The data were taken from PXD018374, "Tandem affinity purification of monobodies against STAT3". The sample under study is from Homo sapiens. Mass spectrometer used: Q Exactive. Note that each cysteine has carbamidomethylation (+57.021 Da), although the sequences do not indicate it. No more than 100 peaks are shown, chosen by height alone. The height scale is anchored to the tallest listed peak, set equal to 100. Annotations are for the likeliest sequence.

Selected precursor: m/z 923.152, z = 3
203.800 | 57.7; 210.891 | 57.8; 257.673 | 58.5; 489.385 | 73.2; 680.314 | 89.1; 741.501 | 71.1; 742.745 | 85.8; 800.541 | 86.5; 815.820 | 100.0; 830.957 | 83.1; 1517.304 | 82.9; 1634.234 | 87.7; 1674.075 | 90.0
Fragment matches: no ion series assigned
Plausible peptides: none found